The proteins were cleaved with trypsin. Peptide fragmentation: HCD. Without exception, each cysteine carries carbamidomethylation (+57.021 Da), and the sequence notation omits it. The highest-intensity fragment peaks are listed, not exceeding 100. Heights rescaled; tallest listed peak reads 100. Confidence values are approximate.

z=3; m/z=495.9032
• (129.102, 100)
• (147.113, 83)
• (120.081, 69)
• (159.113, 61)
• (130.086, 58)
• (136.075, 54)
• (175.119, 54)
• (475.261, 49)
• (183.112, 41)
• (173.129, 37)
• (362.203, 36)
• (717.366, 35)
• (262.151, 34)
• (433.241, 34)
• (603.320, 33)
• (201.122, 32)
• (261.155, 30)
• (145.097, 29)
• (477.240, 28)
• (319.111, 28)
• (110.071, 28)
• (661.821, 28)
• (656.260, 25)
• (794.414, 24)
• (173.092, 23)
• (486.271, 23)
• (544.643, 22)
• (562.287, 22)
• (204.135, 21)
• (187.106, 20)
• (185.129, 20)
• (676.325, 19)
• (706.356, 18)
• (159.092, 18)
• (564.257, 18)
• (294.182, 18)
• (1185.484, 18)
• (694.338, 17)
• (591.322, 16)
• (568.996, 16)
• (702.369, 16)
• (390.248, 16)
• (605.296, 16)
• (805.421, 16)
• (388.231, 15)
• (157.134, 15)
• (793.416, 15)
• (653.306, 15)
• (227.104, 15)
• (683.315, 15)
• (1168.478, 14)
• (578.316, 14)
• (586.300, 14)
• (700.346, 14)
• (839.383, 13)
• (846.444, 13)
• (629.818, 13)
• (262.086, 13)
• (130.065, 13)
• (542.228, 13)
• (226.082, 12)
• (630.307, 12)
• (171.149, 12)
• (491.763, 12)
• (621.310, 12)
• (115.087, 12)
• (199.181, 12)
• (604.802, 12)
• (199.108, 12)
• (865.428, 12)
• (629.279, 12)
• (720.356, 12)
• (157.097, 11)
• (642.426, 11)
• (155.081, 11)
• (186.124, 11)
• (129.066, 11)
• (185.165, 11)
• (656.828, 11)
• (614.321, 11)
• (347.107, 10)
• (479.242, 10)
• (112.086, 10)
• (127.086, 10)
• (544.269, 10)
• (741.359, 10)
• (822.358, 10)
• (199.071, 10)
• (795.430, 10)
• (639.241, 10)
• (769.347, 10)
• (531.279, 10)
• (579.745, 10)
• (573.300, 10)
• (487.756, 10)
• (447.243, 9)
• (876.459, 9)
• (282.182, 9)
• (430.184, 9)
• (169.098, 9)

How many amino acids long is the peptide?
Peptide length = 12 residues.

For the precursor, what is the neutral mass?
1484.688 Da. Working: subtract the proton mass 1.00728 from the m/z, then multiply by 3.

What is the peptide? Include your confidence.
1. PEWENLNQSNVR (0.90)

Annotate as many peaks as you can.
175.119	y1
475.261	y4
717.366	y6
603.320	y5
656.260	b5
159.092	imm(W)
388.231	y3
227.104	b2
586.300	y5-NH3
700.346	y6-NH3
542.228	b4
630.307	y10++
621.310	y10-H2O++
199.108	a2
112.086	imm(R-NH3)
741.359	a6
639.241	b5-NH3
769.347	b6

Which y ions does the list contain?
y1, y3, y4, y5, y6 and y10.

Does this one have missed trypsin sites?
None present.